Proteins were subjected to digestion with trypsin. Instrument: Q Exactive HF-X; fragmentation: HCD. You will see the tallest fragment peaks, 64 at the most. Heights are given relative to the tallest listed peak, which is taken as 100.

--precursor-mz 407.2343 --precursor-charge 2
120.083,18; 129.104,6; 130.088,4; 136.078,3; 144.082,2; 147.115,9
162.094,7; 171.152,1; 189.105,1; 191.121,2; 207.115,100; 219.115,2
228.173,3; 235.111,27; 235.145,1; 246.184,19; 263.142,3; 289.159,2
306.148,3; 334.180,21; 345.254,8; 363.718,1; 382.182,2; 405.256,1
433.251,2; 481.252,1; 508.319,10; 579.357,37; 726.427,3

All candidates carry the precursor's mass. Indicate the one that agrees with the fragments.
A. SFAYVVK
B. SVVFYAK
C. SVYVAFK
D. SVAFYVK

SFAYVVK, choice A. In terms of matched b and y ions, the counts are 9 for A, 4 for B, 3 for C and 4 for D.

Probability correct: 0.99
Explained peaks: 147.115 (y1); 246.184 (y2); 345.254 (y3); 508.319 (y4); 579.357 (y5); 726.427 (y6); 363.718 (y6²⁺); 235.111 (b2); 306.148 (b3); 129.104 (y1-H2O); 130.088 (y1-NH3); 228.173 (y2-H2O); 207.115 (a2); 191.121 (internal FA-CO); 219.115 (internal FA); 235.145 (internal YV-CO); 263.142 (internal YV); 334.180 (internal AYV); 382.182 (internal FAY); 433.251 (internal AYVV); 481.252 (internal FAYV); 120.083 (immonium F); 136.078 (immonium Y)